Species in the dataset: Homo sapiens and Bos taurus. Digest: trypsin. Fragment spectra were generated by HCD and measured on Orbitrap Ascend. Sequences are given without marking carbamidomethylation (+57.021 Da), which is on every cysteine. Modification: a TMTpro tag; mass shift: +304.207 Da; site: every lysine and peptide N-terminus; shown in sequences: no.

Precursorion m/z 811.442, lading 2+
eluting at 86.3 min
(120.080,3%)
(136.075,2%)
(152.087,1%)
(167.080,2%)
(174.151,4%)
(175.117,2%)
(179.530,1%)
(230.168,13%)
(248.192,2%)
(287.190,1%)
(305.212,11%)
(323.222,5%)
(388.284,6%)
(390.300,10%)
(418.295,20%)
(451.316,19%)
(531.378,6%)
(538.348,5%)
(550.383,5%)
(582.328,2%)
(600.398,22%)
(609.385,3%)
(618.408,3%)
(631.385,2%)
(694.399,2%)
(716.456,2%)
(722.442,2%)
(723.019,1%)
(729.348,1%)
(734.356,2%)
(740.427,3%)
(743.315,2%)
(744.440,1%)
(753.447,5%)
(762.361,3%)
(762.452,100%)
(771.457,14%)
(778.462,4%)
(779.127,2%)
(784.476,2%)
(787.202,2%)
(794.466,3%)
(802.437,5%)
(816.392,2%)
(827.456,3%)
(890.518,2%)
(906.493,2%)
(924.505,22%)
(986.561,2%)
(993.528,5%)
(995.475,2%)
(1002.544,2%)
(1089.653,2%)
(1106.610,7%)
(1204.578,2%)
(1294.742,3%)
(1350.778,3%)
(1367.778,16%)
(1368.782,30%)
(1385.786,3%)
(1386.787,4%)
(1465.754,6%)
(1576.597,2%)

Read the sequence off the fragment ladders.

For the precursor at m/z 811.442 in charge state 2+, the neutral mass is 1620.869 Da.

The y-ion series, read from the C-terminus, with a start of 19.018 (water plus a proton):
y1 451.316: +432.298 = K(+304.21)
y2 538.348: +87.032 = S
y3 609.385: +71.037 = A
y4 740.427: +131.042 = M
y5 827.456: +87.029 = S
y6 924.505: +97.049 = P
y 1204.578: +280.073 = an unresolved gap
From the end of the y ladder to the whole peptide (MH+): 417.30 = L/I with the terminal +304.21

Beginning at a proton (1.007), read the b ions from the N-terminus:
b1 418.295: +417.288 = L/I with the terminal +304.21
b2 531.378: +113.083 = L/I

From b 531.378, y 924.505 and the neutral mass: 167.00 = S(+79.97)

ILS[Phospho]PSMASK matches; calculated mass 1620.881 Da. The mass differences alone cannot distinguish L from I.

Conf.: 0.99
Peak identities: 305.21 (whole tag); 390.30 (a1); 418.30 (b1); 451.32 (y1); 531.38 (b2); 538.35 (y2); 600.40 (b3-H3PO4); 609.39 (y3); 740.43 (y4); 762.45 (prec-H3PO4 2+); 784.48 (b5-H3PO4); 802.44 (prec-H2O 2+); 827.46 (y5); 906.49 (y6-H2O); 924.51 (y6); 986.56 (b7-H3PO4); 993.53 (y7-H3PO4); 1106.61 (y8-H3PO4); 1204.58 (y8)